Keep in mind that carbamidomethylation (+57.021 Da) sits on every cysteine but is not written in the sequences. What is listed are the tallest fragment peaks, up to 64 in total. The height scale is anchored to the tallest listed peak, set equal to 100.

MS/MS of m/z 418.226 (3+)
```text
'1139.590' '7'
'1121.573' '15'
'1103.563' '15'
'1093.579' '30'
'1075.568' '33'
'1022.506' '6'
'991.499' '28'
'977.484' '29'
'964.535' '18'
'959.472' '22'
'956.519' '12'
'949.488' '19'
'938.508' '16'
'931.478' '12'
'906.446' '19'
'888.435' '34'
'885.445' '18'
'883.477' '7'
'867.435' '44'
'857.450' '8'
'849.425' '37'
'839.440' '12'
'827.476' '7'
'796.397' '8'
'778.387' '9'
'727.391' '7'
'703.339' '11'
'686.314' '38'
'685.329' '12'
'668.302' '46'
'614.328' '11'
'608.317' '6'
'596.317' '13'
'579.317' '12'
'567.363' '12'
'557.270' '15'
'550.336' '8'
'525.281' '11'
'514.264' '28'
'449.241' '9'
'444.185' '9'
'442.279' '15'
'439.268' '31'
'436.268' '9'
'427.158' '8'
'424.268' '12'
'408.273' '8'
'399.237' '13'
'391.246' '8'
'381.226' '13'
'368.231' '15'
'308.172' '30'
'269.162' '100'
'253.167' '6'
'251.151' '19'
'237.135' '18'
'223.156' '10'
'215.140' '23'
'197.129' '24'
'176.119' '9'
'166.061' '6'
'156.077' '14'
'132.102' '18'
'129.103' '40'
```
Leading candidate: ELRDGDKAVHL - high, 99%
Modifications: none
Formula: C53H89N17O18
Theoretical neutral mass: 1251.6571 Da
Bond coverage: 7 of 10
From protein: Enolase (enol-1, Q27527)
Precursor neutral mass: 1251.656 Da
Order taken from the database: E1-R3, G5-D6
Peak identities:
132.102	y1
269.162	y2
368.231	y3
439.268	y4
567.363	y5
399.237	b3
514.264	b4
686.314	b6
885.445	b8
1121.573	b10
251.151	y2-H2O
550.336	y5-NH3
381.226	b3-H2O
668.302	b6-H2O
796.397	b7-H2O
867.435	b8-H2O
1103.563	b10-H2O
215.140	a2
857.450	a8
1093.579	a10
308.172	int AVH
436.268	int KAVH
444.185	int RDGD

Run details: The specimen is from Caenorhabditis elegans. Experimental condition: strain: syp-4::ha(ie29); gfp::cosa-1(meIs8); genotype: HA-tagged SYP-4, GFP-tagged COSA-1; material: meiotic nuclei from germline; time: young adult (48 hours after L1); medium: peptone-enriched nematode growth medium with E. coli OP50; treatment: bait: anti-HA antibody (SYP-4::HA); extract: anti-HA immunoprecipitation, in-gel digestion. The digest was prepared with chymotrypsin.